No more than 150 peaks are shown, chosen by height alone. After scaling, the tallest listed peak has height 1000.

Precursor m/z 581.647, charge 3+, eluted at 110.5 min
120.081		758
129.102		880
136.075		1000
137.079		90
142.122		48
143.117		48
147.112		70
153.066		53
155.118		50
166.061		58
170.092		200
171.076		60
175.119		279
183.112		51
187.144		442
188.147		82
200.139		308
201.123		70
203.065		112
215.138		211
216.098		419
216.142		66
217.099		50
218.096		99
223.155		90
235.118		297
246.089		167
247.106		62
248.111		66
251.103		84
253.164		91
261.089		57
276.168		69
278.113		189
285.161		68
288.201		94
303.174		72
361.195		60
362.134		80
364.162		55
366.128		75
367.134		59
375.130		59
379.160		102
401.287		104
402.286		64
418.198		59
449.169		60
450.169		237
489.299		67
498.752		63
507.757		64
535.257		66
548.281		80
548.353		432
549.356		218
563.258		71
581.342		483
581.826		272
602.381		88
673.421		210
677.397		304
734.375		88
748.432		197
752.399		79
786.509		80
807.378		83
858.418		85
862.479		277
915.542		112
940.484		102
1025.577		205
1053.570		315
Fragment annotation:
120.081 → imm. F
548.353 → y4
677.397 → y5
175.119 → y1
862.479 → y7
549.356 → y4 M+1
748.432 → y6
401.287 → y3
288.201 → y2
734.375 → y12(2+)
752.399 → b6
276.168 → b2
364.162 → int. PHE
Sequence: FKPHELENAEFLLR
Probability: 99%
Modifications: none; Backbone bonds with an ion: 9 of 13; Observed mass: 1741.919 Da

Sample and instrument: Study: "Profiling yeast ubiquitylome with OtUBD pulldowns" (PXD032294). This sample is of Saccharomyces cerevisiae origin. Conditions of this sample: material: whole cell lysate, affinity pulldown eluate; medium: YPD; time: mid-exponential phase. The protease used was trypsin. What were the spectra measured on? Q Exactive.